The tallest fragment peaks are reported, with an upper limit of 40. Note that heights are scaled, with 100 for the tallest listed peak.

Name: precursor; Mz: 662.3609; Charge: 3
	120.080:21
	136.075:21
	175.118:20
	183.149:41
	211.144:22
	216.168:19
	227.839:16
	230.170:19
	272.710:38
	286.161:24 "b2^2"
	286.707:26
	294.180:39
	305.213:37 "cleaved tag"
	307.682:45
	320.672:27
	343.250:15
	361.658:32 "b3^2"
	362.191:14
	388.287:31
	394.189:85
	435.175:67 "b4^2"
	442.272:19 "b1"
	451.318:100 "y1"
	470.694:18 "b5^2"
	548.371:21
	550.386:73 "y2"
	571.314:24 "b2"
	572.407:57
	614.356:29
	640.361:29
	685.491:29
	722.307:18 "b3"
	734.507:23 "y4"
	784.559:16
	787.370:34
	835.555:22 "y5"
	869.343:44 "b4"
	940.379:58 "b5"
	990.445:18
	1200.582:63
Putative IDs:
1) [TMTpro]-HEC[Trioxidation]M[Oxidation]APLTALVK[TMTpro]: 0.90
Chemical formula: C73[13C]14H147N17[15N]4O26S2; Matched intensity: 41%; Cleavages seen: 9 of 11; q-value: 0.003; From protein: DNA-dependent protein kinase catalytic subunit (PRKDC, P78527); Residues: 2091-2102; Order not fixed by the main ion series: P6-L7, A9-L10

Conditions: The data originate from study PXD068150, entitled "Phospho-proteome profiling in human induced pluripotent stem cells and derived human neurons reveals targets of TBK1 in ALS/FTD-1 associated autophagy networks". Species: Homo sapiens. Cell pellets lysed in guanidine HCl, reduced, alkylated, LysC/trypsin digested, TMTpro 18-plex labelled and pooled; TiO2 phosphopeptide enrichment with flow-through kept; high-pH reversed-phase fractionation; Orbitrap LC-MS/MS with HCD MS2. Sample details: method: TMTpro 18-plex, Orbitrap HCD MS2. The digesting enzyme was trypsin. Precursors were fragmented using HCD.